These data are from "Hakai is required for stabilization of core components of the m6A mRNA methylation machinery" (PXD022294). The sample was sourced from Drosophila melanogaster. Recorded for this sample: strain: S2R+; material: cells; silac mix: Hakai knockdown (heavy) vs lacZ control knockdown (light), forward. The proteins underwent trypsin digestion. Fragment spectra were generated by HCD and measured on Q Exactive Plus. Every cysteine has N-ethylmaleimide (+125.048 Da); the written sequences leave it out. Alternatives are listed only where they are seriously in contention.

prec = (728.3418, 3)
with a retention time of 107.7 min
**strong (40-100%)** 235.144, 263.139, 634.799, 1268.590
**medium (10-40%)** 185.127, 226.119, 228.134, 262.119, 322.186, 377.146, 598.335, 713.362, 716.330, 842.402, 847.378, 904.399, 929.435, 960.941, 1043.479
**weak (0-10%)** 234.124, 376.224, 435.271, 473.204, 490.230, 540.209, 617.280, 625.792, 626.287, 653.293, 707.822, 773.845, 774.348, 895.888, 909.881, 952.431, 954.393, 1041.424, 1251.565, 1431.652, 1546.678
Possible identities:
#1 YVINFDYPQNSEDYIHR[Label:13C(6)15N(4)]: 0.99
PTMs: a heavy SILAC label on R17
Formula: C93[13C]6H137N21[15N]4O31
Calculated monoisotopic mass: 2181.9995 Da
Precursor mass error: +1.9 ppm
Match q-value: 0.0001
Source protein: ATP-dependent RNA helicase p62 (Rm62, P19109)
Location: 601-617
Measured neutral mass: 2182.004 Da
Fragment annotation: 185.127 = y1 | 226.119 = int. PQ | 228.134 = int. IN | 234.124 = int. NF-CO | 235.144 = a2 | 262.119 = int. NF | 263.139 = b2 | 322.186 = y2 | 376.224 = b3 | 377.146 = int. NFD | 435.271 = y3 | 490.230 = int. INFD | 540.209 = int. NFDY | 598.335 = y4 | 625.792 = y10-H2O 2+ | 626.287 = y10-NH3 2+ | 634.799 = y10 2+ | 707.822 = y11-NH3 2+ | 713.362 = y5 | 716.330 = y11 2+ | 773.845 = y12 2+ | 774.348 = y12 2+ iso1 | 842.402 = y6 | 847.378 = y13 2+ | 895.888 = y14-NH3 2+ | 904.399 = y14 2+ | 929.435 = y7 | 952.431 = y15-NH3 2+ | 960.941 = y15 2+ | 1043.479 = y8 | 1251.565 = y10-NH3 | 1268.590 = y10 | 1431.652 = y11 | 1546.678 = y12